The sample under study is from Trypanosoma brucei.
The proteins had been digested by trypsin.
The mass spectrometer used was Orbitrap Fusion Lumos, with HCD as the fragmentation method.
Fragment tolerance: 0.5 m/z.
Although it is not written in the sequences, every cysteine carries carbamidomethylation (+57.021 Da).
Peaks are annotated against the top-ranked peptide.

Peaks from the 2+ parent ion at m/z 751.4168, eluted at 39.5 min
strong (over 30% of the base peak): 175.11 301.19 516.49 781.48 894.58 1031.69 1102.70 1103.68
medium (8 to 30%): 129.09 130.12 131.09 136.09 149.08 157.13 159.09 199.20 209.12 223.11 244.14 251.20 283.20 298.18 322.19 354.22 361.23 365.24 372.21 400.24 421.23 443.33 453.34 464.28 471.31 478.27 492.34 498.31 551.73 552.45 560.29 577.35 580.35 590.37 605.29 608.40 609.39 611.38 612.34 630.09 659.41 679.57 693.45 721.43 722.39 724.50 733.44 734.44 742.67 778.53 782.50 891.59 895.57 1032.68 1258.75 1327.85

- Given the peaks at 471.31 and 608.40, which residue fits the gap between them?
  The observed gap, 137.09, agrees with the residue mass of histidine (H), 137.06.

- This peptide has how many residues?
  Number of residues: 15.

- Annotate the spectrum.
  175.11 y1+; 361.23 y3+; 498.31 y4+; 611.38 y5+; 724.50 y6+; 781.48 y7+; 894.58 y8+; 1031.69 y9+; 516.49 y9++; 1102.70 y10+; 1258.75 y12+; 630.09 y12++; 679.57 y13++; 244.14 b3+; 301.19 b4+; 400.24 b5+; 471.31 b6+; 608.40 b7+; 721.43 b8+; 778.53 b9+; 891.59 b10+; 1327.85 b14+; 157.13 y1-H2O+; 283.20 b4-H2O+; 453.34 b6-H2O+; 590.37 b7-H2O+; 372.21 a5+; 443.33 a6+; 580.35 a7+; 693.45 a8+; 742.67 precursor-H2O++; 609.39 b7+ isotope; 612.34 y5+ isotope; 722.39 b8+ isotope; 782.50 y7+ isotope; 895.57 y8+ isotope; 1032.68 y9+ isotope; 1103.68 y10+ isotope

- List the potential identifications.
  1. SGVGVAHLGILHADR	99%

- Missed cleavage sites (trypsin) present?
  No.